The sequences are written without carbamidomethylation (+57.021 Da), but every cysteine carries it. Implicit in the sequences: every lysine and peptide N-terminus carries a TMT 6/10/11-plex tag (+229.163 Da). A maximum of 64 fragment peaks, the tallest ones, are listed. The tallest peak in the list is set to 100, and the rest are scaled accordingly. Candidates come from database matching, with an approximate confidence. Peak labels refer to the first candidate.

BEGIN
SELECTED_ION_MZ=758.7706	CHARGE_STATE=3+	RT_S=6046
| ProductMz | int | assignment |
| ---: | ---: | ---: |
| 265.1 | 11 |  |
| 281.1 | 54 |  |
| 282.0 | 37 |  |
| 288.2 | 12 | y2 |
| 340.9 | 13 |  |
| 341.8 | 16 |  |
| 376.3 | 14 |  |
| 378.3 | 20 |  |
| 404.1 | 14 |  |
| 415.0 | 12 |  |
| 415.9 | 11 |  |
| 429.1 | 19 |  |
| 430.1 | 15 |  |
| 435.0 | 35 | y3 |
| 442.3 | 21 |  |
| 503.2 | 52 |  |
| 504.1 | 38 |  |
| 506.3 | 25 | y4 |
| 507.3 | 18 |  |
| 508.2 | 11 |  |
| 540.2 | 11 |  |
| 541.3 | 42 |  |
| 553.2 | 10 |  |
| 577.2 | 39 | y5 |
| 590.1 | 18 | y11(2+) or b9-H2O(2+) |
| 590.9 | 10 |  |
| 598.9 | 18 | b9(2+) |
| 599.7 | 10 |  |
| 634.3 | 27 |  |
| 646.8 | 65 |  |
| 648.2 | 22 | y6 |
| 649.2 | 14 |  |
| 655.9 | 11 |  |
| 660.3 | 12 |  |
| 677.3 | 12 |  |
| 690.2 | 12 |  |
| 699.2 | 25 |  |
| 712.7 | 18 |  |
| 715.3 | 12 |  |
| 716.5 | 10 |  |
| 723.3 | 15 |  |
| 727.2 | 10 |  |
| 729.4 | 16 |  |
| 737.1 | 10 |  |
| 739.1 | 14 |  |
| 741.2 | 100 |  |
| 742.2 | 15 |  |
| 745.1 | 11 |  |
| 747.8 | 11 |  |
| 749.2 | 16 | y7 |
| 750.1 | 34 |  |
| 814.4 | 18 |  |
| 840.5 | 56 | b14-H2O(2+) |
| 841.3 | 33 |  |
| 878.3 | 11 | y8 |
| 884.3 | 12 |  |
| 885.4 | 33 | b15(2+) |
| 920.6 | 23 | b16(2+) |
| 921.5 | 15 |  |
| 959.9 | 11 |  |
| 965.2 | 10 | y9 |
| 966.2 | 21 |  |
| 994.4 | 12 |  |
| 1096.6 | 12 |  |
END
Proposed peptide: QLALEVIVTLSETAAAM[Oxidation]LR, probability 0.99
Chemical formula: C97[13C]4H177N24[15N]O31S
Theoretical neutral mass: 2273.2868 Da
Error: +1.4 ppm
Intensity explained: 23%
Bonds covered: 9 of 18
From protein: Importin-5 (IPO5, O00410)
Position in protein: 277-295
Organism: Homo sapiens
Observed mass: 2273.290 Da

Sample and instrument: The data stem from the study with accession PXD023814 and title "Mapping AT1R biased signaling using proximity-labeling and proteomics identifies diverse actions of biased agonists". Derived from Homo sapiens. Conditions of this sample: material: cells (streptavidin-enriched proximity-labeled proteins); genotype: doxycycline-inducible AT1R-APEX overexpression; extract: biotin-streptavidin enrichment; method: TMT multiplexed labeling, Orbitrap. Protease for the digest: trypsin. Frag. method: CID. Low-resolution MS/MS; allow 0.5 m/z on fragment masses.